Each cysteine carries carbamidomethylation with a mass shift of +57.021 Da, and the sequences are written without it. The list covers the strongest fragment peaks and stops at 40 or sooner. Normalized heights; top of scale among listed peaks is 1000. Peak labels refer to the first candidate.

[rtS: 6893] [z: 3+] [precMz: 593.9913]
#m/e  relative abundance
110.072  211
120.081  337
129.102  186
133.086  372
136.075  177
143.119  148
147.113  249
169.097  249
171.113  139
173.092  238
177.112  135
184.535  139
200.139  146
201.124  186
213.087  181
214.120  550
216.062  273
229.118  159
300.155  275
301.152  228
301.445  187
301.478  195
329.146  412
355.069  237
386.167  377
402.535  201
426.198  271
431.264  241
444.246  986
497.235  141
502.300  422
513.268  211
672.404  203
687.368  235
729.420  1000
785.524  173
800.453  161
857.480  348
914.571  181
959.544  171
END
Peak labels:
y1-H2O	129.102
y1	147.113
b2	214.120
int(VEA)	300.155
int(DVN)	329.146
int(PDVN)	426.198
y4	431.264
y5	502.300
b5	513.268
y7	672.404
y8	729.420
Best candidate: VNVEAPDVNIGGLAGNLK (prob. 90%)
Theoretical neutral mass: 1778.9527 Da
Precursor error: -0.3 ppm
Residues whose order the peaks leave open: V1-N2, V3-A5, P6-I10, G12-L13, G15-L17

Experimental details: The biological source of the sample is Sus scrofa domesticus. The proteins were cleaved with trypsin. The spectra come from Q Exactive HF, and fragmentation was by HCD.